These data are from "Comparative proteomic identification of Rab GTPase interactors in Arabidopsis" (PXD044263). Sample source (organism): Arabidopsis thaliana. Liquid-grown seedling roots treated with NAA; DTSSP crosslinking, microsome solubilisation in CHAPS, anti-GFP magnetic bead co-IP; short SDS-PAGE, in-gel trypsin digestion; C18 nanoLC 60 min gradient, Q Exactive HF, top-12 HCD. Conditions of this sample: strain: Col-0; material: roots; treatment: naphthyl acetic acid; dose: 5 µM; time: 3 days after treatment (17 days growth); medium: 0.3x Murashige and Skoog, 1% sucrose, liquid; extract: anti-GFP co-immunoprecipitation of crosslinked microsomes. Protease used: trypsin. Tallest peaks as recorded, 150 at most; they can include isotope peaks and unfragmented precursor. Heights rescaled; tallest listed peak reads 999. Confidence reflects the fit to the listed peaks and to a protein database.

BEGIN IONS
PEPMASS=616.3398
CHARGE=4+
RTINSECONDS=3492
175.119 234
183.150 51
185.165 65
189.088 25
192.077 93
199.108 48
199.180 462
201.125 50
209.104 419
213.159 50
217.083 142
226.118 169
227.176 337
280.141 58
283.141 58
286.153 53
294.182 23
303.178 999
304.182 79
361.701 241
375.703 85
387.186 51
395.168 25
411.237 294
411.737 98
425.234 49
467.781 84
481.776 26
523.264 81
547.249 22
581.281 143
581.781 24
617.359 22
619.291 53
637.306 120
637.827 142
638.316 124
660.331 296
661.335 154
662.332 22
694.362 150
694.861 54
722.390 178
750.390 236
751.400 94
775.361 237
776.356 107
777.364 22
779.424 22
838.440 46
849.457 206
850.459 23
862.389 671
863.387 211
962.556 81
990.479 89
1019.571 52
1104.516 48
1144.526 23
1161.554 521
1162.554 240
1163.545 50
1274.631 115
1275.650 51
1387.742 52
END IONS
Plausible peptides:
  AHADKNIVIILIGNKSDLEDQR (0.99)
Chemical formula: C106H180N32O35
Calculated monoisotopic mass: 2461.3289 Da
Bond coverage: 19 of 21
Order taken from the database: A1-H2, E19-D20
Annotated peaks: 175.12 = y(1) | 303.18 = y(2) | 547.25 = y(4) | 660.33 = y(5) | 775.36 = y(6) | 862.39 = y(7) | 990.48 = y(8) | 1104.52 = y(9) | 1161.55 = y(10) | 581.28 = y(10)^2+ | 1274.63 = y(11) | 637.83 = y(11)^2+ | 694.36 = y(12)^2+ | 209.10 = b(2) | 280.14 = b(3) | 395.17 = b(4) | 523.26 = b(5) | 637.31 = b(6) | 750.39 = b(7) | 375.70 = b(7)^2+ | 849.46 = b(8) | 425.23 = b(8)^2+ | 962.56 = b(9) | 481.78 = b(9)^2+ | 286.15 = y(2)-NH3 | 1144.53 = y(10)-NH3 | 619.29 = b(6)-H2O | 185.17 = internal IV-CO | 199.18 = internal II-CO | 213.16 = internal IV | 227.18 = internal II | 304.18 = y(2) M+1 | 581.78 = y(10)^2+ M+1 | 661.34 = y(5) M+1 | 662.33 = y(5) M+2 | 694.86 = y(12)^2+ M+1 | 751.40 = b(7) M+1 | 850.46 = b(8) M+1 | 863.39 = y(7) M+1 | 1162.55 = y(10) M+1